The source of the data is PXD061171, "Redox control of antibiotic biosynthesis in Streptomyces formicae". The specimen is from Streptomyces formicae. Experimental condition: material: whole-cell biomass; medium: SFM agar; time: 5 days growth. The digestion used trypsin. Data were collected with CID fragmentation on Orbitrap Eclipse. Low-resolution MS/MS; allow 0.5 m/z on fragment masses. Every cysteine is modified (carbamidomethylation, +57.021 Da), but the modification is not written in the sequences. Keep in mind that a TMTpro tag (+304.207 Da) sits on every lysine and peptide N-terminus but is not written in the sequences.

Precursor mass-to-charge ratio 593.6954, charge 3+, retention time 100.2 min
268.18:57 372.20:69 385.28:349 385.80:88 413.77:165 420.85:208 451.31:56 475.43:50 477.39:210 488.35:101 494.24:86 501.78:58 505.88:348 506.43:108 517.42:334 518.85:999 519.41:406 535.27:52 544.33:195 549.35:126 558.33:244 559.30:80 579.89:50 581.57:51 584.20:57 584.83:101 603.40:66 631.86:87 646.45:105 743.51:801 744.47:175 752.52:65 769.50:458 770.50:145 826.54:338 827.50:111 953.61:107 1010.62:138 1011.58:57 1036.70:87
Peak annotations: 488.35 y4 | 769.50 y7 +PLA | 385.28 y7^2+ | 826.54 y8 +G | 413.77 y8^2+ | 1036.70 y10 +PL | 518.85 y10^2+ | 631.86 y12^2+ +PE | 517.42 b2 +VL | 743.51 b4 +PE | 420.85 b5^2+ +P | 953.61 b6 +L | 477.39 b6^2+ | 1010.62 b7 +G | 505.88 b7^2+ | 646.45 b10^2+ +PLA | 752.52 y7-NH3 | 744.47 b4 iso1 | 770.50 y7 iso1 | 827.50 y8 iso1 | 1011.58 b7 iso1
Candidate peptides:
1. VLPEPLGPLAELAR (confidence 90%)
Theoretical neutral mass: 1778.0627 Da; Precursor mass error: +1.0 ppm; Bonds covered: 6 of 13; Protein: glycogen phosphorylase (KY5_5584, A0A291QG66); Measured neutral mass: 1778.064 Da; Termini: one end was not made by the enzyme; Order taken from the database: V1-L2, P3-E4, P8-A10, E11-R14